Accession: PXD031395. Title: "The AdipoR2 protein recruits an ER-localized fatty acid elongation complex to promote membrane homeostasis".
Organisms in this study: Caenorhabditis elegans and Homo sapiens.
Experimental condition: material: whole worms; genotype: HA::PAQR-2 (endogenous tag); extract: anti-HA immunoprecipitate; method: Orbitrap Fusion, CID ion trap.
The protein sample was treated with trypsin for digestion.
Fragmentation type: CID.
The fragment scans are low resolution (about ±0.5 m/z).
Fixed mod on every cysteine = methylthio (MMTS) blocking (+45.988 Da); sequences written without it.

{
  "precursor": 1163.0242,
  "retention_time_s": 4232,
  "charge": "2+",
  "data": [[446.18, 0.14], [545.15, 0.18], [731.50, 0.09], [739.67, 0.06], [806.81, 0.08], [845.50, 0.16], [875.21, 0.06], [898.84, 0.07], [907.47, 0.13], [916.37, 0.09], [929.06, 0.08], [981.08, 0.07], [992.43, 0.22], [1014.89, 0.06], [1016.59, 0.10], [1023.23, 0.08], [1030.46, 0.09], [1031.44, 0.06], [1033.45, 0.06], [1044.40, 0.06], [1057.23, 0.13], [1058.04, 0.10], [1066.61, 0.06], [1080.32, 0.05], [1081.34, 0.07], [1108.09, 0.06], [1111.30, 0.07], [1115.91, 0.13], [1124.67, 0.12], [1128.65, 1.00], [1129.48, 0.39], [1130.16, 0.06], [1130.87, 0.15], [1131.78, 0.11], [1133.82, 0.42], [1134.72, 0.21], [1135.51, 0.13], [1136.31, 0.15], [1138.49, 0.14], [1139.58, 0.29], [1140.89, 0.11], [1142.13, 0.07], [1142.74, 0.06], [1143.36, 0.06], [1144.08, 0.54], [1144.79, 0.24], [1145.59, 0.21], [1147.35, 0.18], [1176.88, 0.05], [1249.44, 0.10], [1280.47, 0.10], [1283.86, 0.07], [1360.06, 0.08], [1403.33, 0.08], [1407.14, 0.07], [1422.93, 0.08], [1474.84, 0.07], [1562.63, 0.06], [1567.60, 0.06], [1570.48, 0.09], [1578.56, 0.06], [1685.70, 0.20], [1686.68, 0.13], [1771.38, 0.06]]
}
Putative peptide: VLEAGGLDCDM[+15.9949]ENANSVVDALK (confidence 90%)
Mods: oxidation on M11
Formula: C94H157N25O37S3
Mass error: +0.2 ppm
Cleavages seen: 10 of 21
Protein match: Large ribosomal subunit protein P2 (rplp-2.1, O01504)
Interpreted peaks: 446.18 y4+; 545.15 y5+; 731.50 y7+; 845.50 y8+; 916.37 y9+; 992.43 y19++; 1030.46 y10+; 1031.44 y10+ iso1; 1057.23 y20++; 1138.49 a11+; 1142.74 y11-NH3+; 1570.48 y14+; 1685.70 y15+; 1686.68 y15+ iso1